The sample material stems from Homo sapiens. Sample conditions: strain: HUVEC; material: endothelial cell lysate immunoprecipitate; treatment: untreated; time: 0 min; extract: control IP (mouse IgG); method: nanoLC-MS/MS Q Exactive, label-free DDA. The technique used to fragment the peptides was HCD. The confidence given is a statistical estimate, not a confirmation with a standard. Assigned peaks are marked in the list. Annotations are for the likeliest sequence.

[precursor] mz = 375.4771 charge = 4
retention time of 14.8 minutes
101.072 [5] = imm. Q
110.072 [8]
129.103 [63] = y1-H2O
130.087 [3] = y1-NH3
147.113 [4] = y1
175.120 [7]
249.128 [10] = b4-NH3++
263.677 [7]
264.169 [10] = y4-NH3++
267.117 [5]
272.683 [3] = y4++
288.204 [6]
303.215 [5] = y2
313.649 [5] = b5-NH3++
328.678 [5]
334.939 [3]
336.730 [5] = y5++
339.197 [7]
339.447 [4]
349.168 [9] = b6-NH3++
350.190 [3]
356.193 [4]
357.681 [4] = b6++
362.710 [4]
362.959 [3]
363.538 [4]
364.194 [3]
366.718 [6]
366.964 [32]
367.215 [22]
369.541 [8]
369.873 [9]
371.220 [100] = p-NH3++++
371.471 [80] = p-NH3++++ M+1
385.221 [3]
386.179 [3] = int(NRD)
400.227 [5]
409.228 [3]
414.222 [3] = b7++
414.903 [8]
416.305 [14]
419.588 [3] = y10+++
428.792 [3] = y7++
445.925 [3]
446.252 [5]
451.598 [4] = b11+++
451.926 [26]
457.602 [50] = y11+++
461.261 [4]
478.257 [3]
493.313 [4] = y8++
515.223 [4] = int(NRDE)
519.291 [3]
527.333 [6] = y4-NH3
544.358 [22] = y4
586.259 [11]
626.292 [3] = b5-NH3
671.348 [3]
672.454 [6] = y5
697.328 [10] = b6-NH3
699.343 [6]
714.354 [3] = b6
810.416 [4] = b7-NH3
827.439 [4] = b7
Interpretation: KNRDEAIKQLRK 99%
Chemical formula: C63H115N23O19 | Calculated mass: 1497.8740 Da | Precursor error: +3.6 ppm | Bonds covered: 9 of 11 | Observed mass: 1497.879 Da | Residues the ladder does not order: R3-D4, Q9-L10